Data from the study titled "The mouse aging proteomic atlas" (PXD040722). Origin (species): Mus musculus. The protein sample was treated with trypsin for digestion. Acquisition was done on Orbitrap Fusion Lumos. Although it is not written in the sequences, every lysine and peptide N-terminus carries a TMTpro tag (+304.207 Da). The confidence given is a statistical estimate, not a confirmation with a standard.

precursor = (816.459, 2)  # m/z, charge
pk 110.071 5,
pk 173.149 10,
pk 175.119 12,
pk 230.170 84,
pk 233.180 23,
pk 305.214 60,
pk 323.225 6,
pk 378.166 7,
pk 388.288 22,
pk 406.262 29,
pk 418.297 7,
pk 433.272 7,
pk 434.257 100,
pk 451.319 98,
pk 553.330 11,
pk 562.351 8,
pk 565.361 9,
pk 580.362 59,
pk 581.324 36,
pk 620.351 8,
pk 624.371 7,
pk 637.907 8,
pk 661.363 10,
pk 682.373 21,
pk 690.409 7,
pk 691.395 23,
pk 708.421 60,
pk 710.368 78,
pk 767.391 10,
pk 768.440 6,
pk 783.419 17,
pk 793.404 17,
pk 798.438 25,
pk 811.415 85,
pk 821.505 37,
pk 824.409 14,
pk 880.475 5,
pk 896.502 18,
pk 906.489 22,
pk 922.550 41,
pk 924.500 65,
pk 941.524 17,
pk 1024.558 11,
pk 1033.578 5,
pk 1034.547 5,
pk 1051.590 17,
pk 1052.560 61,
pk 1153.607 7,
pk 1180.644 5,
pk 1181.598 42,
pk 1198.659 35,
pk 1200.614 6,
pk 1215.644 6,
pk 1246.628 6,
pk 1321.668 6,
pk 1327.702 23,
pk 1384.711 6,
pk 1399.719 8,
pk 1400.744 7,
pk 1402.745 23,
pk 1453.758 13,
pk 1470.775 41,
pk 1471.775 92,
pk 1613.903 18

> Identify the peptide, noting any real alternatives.
EFETLQEK
Estimated confidence: 0.99

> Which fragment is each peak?
305.214: intact tag
378.166: int FET
406.262: a1+
434.257: b1+
451.319: y1+
553.330: a2+
562.351: y2-H2O+
580.362: y2+
581.324: b2+
682.373: a3+
690.409: y3-H2O+
691.395: y3-NH3+
708.421: y3+
710.368: b3+
783.419: a4+
793.404: b4-H2O+
811.415: b4+
821.505: y4+
896.502: a5+
906.489: b5-H2O+
922.550: y5+
924.500: b5+
1024.558: a6+
1033.578: y6-H2O+
1034.547: b6-H2O+
1051.590: y6+
1052.560: b6+
1153.607: a7+
1180.644: y7-H2O+
1181.598: b7+
1198.659: y7+

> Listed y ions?
y1, y2, y3, y4, y5, y6 and y7.

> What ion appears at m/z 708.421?
m/z 708.421 is y3+: the last 3 residues (QEK), charge 1+.